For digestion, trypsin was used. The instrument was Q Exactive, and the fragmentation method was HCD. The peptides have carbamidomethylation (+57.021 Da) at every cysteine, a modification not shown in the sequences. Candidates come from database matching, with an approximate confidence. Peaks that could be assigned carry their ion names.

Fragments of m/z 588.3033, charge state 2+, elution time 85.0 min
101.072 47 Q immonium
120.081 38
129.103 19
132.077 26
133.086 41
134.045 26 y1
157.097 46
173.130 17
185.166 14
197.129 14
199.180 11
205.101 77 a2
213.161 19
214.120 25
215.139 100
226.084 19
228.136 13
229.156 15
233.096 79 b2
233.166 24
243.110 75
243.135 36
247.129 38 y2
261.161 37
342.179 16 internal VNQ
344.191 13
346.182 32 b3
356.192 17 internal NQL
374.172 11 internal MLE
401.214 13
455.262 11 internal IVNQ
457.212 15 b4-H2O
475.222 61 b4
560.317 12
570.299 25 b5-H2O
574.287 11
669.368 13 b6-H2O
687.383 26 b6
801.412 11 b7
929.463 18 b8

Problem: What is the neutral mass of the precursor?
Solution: Neutral mass: 1174.592 Da; formula: (m/z − 1.00728) × 2.

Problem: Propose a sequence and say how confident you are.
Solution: TMLEIVNQLD
Assignment confidence: 0.99

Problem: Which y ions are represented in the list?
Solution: y1 and y2.

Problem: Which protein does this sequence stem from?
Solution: AAA+ ATPase domain-containing protein (AXG93_4324s1190, A0A176W1N3), residues 291 to 300.

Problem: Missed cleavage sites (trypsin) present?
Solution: No missed sites.

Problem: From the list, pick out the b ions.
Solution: b2, b3, b4, b6, b7 and b8.